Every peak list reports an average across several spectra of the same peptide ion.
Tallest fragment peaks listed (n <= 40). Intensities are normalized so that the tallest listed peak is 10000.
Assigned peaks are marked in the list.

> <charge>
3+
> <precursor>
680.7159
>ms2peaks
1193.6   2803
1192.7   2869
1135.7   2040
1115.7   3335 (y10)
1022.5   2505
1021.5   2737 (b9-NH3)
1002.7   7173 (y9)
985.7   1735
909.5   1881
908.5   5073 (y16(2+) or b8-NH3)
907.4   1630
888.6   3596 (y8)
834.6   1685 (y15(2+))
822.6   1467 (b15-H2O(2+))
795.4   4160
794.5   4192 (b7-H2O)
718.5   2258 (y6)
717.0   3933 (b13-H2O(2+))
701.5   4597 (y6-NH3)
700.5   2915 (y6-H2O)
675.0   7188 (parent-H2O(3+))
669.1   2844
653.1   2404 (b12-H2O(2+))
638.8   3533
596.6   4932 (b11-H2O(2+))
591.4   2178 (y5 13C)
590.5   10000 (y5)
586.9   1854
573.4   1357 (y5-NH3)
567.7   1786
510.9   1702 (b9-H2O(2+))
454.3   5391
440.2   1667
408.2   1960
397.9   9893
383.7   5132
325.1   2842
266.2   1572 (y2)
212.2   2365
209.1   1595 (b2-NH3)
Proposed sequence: QPFSNTHLINGIQPNLL(+6)K (very high, 99%)
Elemental formula: C86[13C]6H148N26O26
Calculated monoisotopic mass: 2039.1259 Da
Bonds covered: 7 of 17
Protein's organism: Escherichia coli

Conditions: Biological source: Escherichia coli. Fragmentation mode: HCD. Fragments were measured at unit resolution, so match them within 0.5 m/z.